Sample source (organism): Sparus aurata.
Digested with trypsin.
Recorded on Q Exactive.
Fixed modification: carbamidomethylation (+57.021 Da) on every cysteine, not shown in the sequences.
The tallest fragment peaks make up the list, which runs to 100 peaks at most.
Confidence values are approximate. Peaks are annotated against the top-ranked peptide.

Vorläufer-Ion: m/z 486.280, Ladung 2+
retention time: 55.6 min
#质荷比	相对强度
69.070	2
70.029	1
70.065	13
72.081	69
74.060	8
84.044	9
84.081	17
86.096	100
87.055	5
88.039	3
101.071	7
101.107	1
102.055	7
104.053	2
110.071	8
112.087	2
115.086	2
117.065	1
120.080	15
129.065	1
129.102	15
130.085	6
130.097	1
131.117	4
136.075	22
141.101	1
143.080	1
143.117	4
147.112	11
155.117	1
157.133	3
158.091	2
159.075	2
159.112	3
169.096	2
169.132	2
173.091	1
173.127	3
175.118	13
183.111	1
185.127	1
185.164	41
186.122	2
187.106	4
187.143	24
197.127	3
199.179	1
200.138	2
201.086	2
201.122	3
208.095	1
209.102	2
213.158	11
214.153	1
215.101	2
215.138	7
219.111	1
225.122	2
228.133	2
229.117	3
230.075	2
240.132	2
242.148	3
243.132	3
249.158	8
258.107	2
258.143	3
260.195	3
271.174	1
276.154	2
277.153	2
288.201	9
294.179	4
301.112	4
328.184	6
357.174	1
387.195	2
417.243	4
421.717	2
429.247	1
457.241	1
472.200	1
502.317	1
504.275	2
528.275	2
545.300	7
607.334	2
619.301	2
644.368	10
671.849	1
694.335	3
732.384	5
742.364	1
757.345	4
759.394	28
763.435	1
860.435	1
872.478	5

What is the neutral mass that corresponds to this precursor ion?
970.545 Da = 2 × (m/z − 1.00728).

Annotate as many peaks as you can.
175.118: y1; 288.201: y2; 417.243: y3; 545.300: y4; 644.368: y5; 759.394: y6; 872.478: y7; 213.158: b2; 328.184: b3; 158.091: y1-17; 271.174: y2-17; 528.275: y4-17; 742.364: y6-17; 185.164: a2; 187.106: internal DV-28; 200.138: internal VQ-28; 201.122: internal LD-28; 215.101: internal DV; 215.138: internal EI-28; 225.122: internal EI-18; 228.133: internal VQ; 229.117: internal LD; 243.132: internal EI; 258.107: internal QE; 357.174: internal VQE; 472.200: internal DVQE; 72.081: Imm-V; 84.044: Imm-E-18; 86.096: Imm-L/I; 88.039: Imm-D; 101.071: Imm-Q; 102.055: Imm-E; 112.087: Imm-R-17

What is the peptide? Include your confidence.
VLDVQEIR (99%)

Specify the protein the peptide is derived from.
Signal transducer and activator of transcription (stat6, A0A671XTV0), residues 153 to 160.

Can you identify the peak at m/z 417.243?
m/z 417.243 is labelled y3, which refers to the last 3 residues (EIR), charge 1+.

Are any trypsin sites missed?
None were missed.